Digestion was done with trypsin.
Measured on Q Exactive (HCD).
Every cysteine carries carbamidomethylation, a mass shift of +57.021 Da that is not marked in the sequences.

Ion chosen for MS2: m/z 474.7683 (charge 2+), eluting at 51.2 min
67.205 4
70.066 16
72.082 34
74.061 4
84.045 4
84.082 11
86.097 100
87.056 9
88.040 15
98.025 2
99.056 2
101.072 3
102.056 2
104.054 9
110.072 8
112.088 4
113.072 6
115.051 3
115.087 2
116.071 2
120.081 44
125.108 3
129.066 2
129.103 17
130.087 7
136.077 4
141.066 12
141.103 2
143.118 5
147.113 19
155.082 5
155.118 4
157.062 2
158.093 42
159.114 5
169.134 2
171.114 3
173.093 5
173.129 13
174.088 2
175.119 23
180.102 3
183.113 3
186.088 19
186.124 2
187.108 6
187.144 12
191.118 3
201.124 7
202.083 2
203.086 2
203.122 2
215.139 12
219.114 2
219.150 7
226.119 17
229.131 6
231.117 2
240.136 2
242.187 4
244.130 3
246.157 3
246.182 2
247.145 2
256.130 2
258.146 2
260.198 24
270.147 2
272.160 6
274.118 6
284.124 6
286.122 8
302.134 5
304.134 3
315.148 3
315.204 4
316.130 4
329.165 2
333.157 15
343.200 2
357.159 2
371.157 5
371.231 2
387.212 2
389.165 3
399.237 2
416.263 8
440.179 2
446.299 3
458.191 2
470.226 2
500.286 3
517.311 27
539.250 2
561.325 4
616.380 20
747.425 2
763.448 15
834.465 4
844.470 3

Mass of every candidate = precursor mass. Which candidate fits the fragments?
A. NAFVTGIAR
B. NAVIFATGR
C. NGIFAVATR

A, NAFVTGIAR. Count of matched b and y ions: 8 for A, 3 for B and 2 for C.

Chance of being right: 0.99
Matched peaks: 175.12 -> y(1); 246.16 -> y(2); 416.26 -> y(4); 517.31 -> y(5); 616.38 -> y(6); 763.45 -> y(7); 186.09 -> b(2); 333.16 -> b(3); 229.13 -> y(2)-NH3; 399.24 -> y(4)-NH3; 500.29 -> y(5)-NH3; 315.15 -> b(3)-H2O; 316.13 -> b(3)-NH3; 87.06 -> a(1); 158.09 -> a(2); 143.12 -> int GI-CO; 171.11 -> int GI; 173.13 -> int VT-CO; 183.11 -> int VT-H2O; 191.12 -> int AF-CO; 201.12 -> int VT; 219.11 -> int AF; 219.15 -> int FV-CO; 240.14 -> int VTG-H2O; 247.15 -> int FV; 258.15 -> int VTG; 272.16 -> int TGI; 343.20 -> int TGIA; 371.23 -> int VTGI; 72.08 -> V immonium; 74.06 -> T immonium; 86.10 -> L/I immonium; 112.09 -> R-NH3 immonium; 120.08 -> F immonium